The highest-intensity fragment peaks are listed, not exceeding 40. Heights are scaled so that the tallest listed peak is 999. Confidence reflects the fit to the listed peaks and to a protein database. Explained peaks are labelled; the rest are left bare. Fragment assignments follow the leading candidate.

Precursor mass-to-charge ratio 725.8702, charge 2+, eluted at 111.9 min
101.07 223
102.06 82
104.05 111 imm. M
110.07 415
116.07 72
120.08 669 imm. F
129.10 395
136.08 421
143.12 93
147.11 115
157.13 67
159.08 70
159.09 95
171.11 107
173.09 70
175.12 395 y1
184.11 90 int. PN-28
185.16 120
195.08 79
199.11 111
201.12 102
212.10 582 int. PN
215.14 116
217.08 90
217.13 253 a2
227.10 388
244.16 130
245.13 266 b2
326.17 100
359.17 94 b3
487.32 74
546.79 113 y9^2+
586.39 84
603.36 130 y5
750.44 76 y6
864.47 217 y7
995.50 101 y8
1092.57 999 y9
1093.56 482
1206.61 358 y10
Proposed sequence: FPNPMNFALMLR
Posterior probability: 0.99
Lower-ranked matches: none found
Modified residues: none; Precursor mass error: -0.2 ppm; Matched intensity: 52%; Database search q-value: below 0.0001; From protein: Spermatogenesis-associated protein 20-like TRX domain-containing protein (MXAN_5954, Q1CZT2); Residues: 216-227; Measured neutral mass: 1449.726 Da

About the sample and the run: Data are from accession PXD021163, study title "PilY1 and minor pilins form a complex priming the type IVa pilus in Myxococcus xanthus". The sample was sourced from Myxococcus xanthus DK 1622. Conditions of this sample: strain: DK1622 derivative. Digestion of the proteins employed trypsin. Acquisition instrument: Q Exactive.